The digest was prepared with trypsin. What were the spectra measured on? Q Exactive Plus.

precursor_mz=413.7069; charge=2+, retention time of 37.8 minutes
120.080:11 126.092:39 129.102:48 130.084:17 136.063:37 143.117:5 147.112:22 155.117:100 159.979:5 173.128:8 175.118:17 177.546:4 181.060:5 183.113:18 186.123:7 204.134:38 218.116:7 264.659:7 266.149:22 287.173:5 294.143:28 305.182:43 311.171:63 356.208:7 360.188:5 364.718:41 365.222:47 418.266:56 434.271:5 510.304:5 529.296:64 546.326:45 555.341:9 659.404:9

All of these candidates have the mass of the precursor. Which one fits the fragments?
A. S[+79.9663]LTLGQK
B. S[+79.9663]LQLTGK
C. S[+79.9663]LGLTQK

Choice B (S[+79.9663]LQLTGK).

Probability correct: 99%
Peak assignments:
* 129.102 = y_1-H2O
* 130.084 = y_1-NH3
* 147.112 = y_1
* 183.113 = b_2-H3PO4
* 186.123 = y_2-H2O
* 204.134 = y_2
* 264.659 = y_5-H2O++
* 287.173 = y_3-H2O
* 305.182 = y_3
* 311.171 = b_3-H3PO4
* 364.718 = prec-H3PO4++
* 418.266 = y_4
* 529.296 = y_5-NH3
* 546.326 = y_5
* 659.404 = y_6